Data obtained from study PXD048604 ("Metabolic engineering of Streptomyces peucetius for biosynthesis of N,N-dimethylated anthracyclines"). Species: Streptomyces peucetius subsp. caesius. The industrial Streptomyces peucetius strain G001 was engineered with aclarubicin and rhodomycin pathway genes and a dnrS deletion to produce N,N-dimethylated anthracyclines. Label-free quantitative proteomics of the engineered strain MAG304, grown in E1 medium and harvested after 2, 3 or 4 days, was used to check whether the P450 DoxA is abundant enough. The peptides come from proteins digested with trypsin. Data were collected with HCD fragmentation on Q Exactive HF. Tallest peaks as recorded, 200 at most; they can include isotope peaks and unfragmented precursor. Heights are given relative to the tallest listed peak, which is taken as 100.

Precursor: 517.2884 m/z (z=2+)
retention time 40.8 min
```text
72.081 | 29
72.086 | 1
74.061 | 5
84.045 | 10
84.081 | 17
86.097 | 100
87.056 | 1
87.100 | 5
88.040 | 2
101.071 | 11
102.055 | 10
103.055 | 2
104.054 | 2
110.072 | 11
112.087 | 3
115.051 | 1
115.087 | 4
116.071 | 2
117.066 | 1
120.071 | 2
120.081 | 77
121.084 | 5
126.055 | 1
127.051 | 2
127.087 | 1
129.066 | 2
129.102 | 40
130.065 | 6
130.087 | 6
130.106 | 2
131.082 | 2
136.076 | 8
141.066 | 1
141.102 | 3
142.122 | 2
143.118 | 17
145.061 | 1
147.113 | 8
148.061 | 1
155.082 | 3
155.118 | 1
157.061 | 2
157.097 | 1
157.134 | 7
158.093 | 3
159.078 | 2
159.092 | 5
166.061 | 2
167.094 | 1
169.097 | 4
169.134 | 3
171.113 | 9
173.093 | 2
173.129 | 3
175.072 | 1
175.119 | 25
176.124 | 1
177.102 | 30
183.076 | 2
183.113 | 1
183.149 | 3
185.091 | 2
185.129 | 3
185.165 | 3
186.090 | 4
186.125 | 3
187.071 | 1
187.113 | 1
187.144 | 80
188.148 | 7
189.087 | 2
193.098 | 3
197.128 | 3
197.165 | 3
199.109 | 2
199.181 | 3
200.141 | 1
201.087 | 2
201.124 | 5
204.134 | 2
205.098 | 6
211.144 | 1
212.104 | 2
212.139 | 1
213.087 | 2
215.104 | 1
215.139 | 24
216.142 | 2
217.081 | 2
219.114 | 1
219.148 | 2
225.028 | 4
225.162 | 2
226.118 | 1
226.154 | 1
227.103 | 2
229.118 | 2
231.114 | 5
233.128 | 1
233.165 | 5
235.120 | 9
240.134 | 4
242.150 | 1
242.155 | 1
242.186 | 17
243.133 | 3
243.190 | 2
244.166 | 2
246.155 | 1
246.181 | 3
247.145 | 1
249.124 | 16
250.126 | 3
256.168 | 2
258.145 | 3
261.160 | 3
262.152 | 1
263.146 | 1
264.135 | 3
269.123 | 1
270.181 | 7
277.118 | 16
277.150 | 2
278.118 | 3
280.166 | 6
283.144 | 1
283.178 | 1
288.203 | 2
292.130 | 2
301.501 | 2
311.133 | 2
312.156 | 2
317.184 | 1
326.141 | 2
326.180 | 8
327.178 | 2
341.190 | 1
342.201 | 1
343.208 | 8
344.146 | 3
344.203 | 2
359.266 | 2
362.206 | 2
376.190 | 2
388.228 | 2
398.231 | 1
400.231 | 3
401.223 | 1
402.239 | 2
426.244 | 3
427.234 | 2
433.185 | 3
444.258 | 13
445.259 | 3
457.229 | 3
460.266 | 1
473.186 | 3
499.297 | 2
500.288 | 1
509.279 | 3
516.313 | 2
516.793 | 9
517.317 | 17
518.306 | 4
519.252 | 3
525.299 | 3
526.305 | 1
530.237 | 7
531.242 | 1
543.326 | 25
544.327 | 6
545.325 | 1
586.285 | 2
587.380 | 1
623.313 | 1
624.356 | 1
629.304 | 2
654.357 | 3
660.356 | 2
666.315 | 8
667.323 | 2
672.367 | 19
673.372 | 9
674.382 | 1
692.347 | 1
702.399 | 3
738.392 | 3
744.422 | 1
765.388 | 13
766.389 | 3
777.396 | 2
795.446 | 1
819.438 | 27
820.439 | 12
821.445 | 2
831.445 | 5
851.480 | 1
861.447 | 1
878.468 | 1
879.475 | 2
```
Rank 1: TLFEVTPAR
Estimated confidence: 99%
PTMs: none
Formula: C47H76N12O14
Error: +1.8 ppm
Share of listed intensity explained: 54%
Bond coverage: 7 of 8
Residues whose order the peaks leave open: T1-L2
Peak annotations: 72.081 imm. V; 74.061 a1; 84.045 imm. E-18; 86.097 imm. L/I; 87.100 imm. L/I M+1; 102.055 imm. E; 112.087 imm. R-17; 120.081 imm. F; 121.084 imm. F M+1; 141.102 internal-PA-28; 158.093 y1-17; 169.097 internal-PA; 171.113 internal-TP-28; 173.129 internal-VT-28; 175.119 y1; 176.124 y1 M+1; 183.113 internal-VT-18; 187.144 a2; 188.148 a2 M+1; 197.128 b2-18; 199.109 internal-TP; 201.124 internal-VT; 215.139 b2; 216.142 b2 M+1; 229.118 internal-EV; 233.165 internal-LF-28; 246.155 y2; 249.124 internal-FE-28; 250.126 internal-FE-28 M+1; 261.160 internal-LF; 277.118 internal-FE; 278.118 internal-FE M+1; 326.180 y3-17; 343.208 y3; 362.206 b3; 376.190 internal-FEV; 426.244 y4-18; 427.234 y4-17; 444.258 y4; 445.259 y4 M+1; 543.326 y5; 544.327 y5 M+1; 654.357 y6-18; 672.367 y6; 673.372 y6 M+1; 819.438 y7; 820.439 y7 M+1; 821.445 y7 M+2